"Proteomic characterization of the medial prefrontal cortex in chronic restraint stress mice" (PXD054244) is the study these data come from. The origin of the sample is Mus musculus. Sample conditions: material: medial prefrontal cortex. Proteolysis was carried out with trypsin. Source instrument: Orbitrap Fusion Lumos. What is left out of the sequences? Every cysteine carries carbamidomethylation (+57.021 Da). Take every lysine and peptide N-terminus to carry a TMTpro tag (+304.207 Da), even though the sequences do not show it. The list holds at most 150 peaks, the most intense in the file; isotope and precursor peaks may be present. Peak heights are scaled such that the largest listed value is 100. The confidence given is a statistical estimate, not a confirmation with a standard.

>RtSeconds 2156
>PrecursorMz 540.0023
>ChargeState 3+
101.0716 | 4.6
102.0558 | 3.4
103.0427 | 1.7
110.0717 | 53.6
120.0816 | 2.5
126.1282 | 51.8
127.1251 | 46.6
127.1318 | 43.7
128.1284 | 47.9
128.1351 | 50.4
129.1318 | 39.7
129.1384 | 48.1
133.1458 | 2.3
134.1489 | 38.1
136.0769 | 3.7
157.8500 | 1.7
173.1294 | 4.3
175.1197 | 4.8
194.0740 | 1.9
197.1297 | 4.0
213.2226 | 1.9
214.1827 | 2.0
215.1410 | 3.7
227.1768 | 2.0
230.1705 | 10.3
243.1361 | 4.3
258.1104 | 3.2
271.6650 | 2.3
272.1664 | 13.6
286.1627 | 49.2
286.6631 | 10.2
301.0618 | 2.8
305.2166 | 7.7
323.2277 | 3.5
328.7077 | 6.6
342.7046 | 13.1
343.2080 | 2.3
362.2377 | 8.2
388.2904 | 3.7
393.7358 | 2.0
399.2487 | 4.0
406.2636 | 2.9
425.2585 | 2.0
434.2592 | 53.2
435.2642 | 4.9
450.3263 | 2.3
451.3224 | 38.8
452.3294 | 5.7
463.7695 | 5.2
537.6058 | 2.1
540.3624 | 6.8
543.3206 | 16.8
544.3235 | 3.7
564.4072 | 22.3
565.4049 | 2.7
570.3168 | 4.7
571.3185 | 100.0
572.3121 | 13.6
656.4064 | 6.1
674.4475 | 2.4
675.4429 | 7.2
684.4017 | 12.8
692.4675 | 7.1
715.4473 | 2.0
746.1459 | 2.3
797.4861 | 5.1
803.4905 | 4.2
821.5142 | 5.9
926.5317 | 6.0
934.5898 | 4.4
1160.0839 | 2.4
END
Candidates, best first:
* EHILEQLK 99%
Modifications: only the fixed ones
Error: +6.4 ppm
Bonds covered: 7 of 7
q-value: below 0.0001
From protein: Intermembrane lipid transfer protein VPS13C (Vps13c, Q8BX70)
Residues: 272-279
Species: Mus musculus
Order not shown by the fragments: none
Annotation:
101.0716,immonium Q
102.0558,immonium E
110.0717,immonium H
126.1282,reporter ion
127.1251,reporter ion
127.1318,reporter ion
128.1284,reporter ion
128.1351,reporter ion
129.1318,reporter ion
129.1384,reporter ion
133.1458,reporter ion
134.1489,reporter ion
215.1410,internal LE-CO
227.1768,internal IL
243.1361,internal LE
258.1104,internal EQ
286.1627,b2(2+)
286.6631,b2(2+) M+1
305.2166,tag ion
342.7046,b3(2+)
343.2080,b3(2+) M+1
399.2487,b4(2+)
406.2636,a1
434.2592,b1
435.2642,b1 M+1
451.3224,y1
452.3294,y1 M+1
463.7695,b5(2+)
543.3206,a2
544.3235,a2 M+1
564.4072,y2
571.3185,b2
656.4064,a3
675.4429,y3-NH3
684.4017,b3
692.4675,y3
797.4861,b4
803.4905,y4-H2O
821.5142,y4
926.5317,b5
934.5898,y5